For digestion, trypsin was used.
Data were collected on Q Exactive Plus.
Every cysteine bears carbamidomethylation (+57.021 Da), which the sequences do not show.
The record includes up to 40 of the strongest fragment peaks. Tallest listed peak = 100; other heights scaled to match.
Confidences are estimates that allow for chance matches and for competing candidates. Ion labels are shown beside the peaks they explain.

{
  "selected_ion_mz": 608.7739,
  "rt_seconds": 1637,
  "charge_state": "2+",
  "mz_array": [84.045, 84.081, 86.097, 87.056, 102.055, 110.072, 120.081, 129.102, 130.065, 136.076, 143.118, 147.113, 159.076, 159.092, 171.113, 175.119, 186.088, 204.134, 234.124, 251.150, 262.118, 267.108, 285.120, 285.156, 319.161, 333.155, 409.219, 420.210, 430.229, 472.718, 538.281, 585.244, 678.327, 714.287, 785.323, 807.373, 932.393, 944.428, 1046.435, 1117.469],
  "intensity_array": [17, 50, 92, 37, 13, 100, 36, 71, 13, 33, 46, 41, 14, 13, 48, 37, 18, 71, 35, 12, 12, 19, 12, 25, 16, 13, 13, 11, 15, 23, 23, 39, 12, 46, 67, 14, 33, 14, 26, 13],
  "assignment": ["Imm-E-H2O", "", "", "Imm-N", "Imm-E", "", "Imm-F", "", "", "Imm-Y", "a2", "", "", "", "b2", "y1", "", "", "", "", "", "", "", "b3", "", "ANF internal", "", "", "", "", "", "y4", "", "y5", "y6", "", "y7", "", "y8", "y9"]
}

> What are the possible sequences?
VANFAESCYR
Reliability: near certain, 99%

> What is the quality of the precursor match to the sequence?
Computed m/z 608.7744, giving -0.8 ppm error.

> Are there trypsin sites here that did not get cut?
No, none.

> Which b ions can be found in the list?
b2 and b3.